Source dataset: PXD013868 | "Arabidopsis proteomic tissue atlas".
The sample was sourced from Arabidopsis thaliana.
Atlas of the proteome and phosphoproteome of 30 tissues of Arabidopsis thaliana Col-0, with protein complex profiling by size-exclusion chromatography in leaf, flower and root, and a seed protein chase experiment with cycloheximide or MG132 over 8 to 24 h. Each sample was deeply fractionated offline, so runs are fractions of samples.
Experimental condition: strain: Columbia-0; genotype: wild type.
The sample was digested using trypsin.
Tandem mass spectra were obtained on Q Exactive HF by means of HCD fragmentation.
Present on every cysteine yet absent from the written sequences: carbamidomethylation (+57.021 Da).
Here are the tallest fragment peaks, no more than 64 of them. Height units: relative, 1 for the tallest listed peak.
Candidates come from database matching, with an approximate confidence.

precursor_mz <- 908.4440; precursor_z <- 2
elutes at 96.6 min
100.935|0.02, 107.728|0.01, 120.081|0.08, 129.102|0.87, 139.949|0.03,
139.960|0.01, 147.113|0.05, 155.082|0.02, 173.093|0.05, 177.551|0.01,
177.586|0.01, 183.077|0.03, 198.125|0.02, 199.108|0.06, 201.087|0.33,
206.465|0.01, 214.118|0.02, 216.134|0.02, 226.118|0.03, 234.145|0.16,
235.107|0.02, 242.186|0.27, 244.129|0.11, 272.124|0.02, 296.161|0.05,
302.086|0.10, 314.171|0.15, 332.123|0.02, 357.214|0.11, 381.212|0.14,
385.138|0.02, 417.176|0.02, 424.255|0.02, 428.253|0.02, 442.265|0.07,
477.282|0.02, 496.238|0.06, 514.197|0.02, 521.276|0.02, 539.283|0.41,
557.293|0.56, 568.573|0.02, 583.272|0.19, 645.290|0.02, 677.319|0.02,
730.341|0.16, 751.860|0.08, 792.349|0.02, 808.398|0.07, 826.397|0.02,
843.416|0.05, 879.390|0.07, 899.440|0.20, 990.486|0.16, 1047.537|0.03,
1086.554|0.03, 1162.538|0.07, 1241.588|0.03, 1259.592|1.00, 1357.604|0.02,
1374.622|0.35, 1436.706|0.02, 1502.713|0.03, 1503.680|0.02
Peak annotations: 120.081 imm. F; 129.102 y1-H2O; 147.113 y1; 155.082 internal PG; 173.093 a2; 183.077 b2-H2O; 201.087 b2; 216.134 y2-H2O; 234.145 y2; 235.107 internal FS; 242.186 internal LK; 244.129 internal KD; 296.161 b3-H2O; 314.171 b3; 357.214 internal LKD; 381.212 y3; 385.138 internal DPGD; 417.176 internal PGDF; 424.255 b4-H2O; 428.253 internal ALKD; 442.265 b4; 496.238 y4; 539.283 b5-H2O; 557.293 b5; 583.272 y5; 730.341 y6; 751.860 y13^2; 808.398 y14^2; 826.397 b8; 843.416 y7; 899.440 parent-H2O^2; 990.486 y8; 1086.554 b10; 1162.538 y10; 1241.588 y11-H2O; 1259.592 y11; 1357.604 y12-NH3; 1374.622 y12; 1502.713 y13
Best match: EALKDPGDFLFSDFSK (99%)
Formula: C84H122N18O27; Precursor mass error: +0.4 ppm; Intensity explained: 90%; Backbone bonds with an ion: 13 of 15; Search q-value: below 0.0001; Order not shown by the fragments: E1-A2, G7-D8